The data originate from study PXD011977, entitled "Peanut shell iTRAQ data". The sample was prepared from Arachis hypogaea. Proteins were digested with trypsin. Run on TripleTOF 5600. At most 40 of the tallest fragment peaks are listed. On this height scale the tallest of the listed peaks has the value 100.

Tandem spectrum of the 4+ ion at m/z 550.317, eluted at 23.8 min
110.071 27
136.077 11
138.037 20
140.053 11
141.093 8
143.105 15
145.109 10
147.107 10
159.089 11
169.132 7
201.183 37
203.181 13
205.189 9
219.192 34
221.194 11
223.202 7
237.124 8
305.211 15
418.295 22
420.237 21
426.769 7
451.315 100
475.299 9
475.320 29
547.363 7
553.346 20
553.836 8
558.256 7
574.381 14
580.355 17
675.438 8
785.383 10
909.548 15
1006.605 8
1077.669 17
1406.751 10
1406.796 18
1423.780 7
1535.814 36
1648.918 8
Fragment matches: y1 = 451.32; b1 = 420.24; b2 2+ = 426.77; b3 = 909.55; b4 = 1006.61; b5 2+ = 553.35; b7 = 1406.80; b8 = 1535.81; b9 = 1648.92; immonium W = 159.09; tag ion = 305.21
Top candidate: [iTRAQ8plex]-DK[iTRAQ8plex]GPVWDEIVK[iTRAQ8plex]
Certainty: very high
Modifications: an iTRAQ 8-plex tag on the N-terminus, an iTRAQ 8-plex tag on K2 and an iTRAQ 8-plex tag on K11
Formula: C80[13C]21H164N23[15N]3O27
Explained intensity: 39%
Neutral mass: 2197.239 Da
Residues whose order the peaks leave open: W6-D7